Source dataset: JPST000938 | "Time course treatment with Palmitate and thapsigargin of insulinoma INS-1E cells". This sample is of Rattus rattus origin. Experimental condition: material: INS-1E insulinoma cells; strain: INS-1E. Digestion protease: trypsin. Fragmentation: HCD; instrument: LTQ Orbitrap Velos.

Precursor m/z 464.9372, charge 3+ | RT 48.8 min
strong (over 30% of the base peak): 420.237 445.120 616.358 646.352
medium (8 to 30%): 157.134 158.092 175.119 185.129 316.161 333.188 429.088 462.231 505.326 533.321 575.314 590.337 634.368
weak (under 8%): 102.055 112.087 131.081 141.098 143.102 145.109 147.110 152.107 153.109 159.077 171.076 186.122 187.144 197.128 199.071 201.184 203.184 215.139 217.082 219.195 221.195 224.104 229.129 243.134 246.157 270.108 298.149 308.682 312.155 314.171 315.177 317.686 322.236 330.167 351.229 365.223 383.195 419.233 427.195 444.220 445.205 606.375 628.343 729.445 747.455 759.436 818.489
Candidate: (itraq8)-DLTIAIESAR
Est. probability: 99%
Mods: an iTRAQ 8-plex tag on the N-terminus | Formula: C53[13C]7H105N16[15N]O20 | Theoretical neutral mass: 1391.7927 Da | Error: -2.1 ppm | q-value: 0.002 | Order taken from the database: none
Interpreted peaks: 102.055 -> imm E, 112.087 -> imm R-NH3, 131.081 -> SA-CO internal, 157.134 -> IA-CO internal, 158.092 -> y_1-NH3+, 159.077 -> SA internal, 175.119 -> y_1+, 185.129 -> IA internal, 187.144 -> LT-CO internal, 197.128 -> LT-H2O internal, 199.071 -> ES-H2O internal, 215.139 -> LT internal, 217.082 -> ES internal, 229.129 -> y_2-NH3+, 243.134 -> IE internal, 246.157 -> y_2+, 312.155 -> IES-H2O internal, 314.171 -> AIE internal, 315.177 -> y_3-H2O+, 316.161 -> y_3-NH3+, 330.167 -> IES internal, 333.188 -> y_3+, 420.237 -> b_1+, 444.220 -> y_4-H2O+, 445.205 -> y_4-NH3+, 462.231 -> y_4+, 505.326 -> a_2+, 533.321 -> b_2+, 575.314 -> y_5+, 606.375 -> a_3+, 616.358 -> b_3-H2O+, 628.343 -> y_6-H2O+, 634.368 -> b_3+, 646.352 -> y_6+, 729.445 -> b_4-H2O+, 747.455 -> b_4+, 759.436 -> y_7+, 818.489 -> b_5+